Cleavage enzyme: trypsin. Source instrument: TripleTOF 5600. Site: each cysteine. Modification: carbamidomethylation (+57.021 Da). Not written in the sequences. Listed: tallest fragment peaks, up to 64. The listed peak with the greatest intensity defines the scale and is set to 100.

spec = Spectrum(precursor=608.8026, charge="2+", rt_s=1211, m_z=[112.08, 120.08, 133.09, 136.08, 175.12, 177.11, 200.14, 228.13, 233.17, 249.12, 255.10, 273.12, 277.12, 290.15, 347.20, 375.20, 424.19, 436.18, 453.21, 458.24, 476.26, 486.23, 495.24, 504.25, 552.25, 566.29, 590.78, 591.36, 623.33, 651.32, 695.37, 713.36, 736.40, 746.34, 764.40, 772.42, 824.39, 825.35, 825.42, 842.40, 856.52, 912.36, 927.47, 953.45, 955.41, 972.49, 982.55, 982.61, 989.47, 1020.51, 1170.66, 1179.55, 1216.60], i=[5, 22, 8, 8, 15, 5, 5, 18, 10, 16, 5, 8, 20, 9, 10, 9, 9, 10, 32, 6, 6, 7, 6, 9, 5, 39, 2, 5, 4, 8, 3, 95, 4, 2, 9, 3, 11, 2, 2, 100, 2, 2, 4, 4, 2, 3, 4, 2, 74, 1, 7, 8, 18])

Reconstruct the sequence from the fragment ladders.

The neutral mass of the precursor (m/z 608.8026, 2+) is 1215.591 Da.

The y-ion series, read from the C-terminus, with a start of 19.018 (water plus a proton):
y1 175.12: +156.10 = R
y2 290.15: +115.03 = D
y3 453.21: +163.06 = Y
y4 566.29: +113.08 = L/I
y5 713.36: +147.07 = F
y6 842.40: +129.04 = E
y7 989.47: +147.07 = F
Between the last y ion and the whole peptide (MH+): 227.13 = a gap that could be A + R, or L/I + N, or Q + V

We read the b series from the N-terminus, starting from a proton (1.007):
b? 228.13: +227.12 = a gap that could be A + R, or L/I + N, or Q + V
b? 375.20: +147.07 = F
b? 504.25: +129.05 = E
b? 651.32: +147.07 = F
b? 764.40: +113.08 = L/I
b? 927.47: +163.07 = Y
Beyond the last b ion, up to the whole peptide (MH+, less water): 271.12 = a gap that could be D + R

Combined: {227.12}FEFLYDR. These steps give only the mass of each gap. L = Leu or Ile.

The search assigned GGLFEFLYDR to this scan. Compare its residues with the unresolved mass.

- GGL: calculated 227.127, observed 227.12
The peptide's calculated mass is 1215.592 Da.

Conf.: 99%
Peak identities: y_6 842.40, y_5 713.36, y_7 989.47, y_4 566.29, y_3 453.21, imm F 120.08, int(FE) 277.12, b_3 228.13, parent 1216.60, int(FE-CO) 249.12, y_1 175.12, y_6-H2O 824.39, y_3-NH3 436.18, y_2 290.15, b_7 764.40, int(FEF) 424.19, b_4 375.20, b_5 504.25, b_6 651.32, y_2-NH3 273.12, imm Y 136.08, b_5-H2O 486.23, y_7 2+ 495.24, a_3 200.14, b_8 927.47, a_7 736.40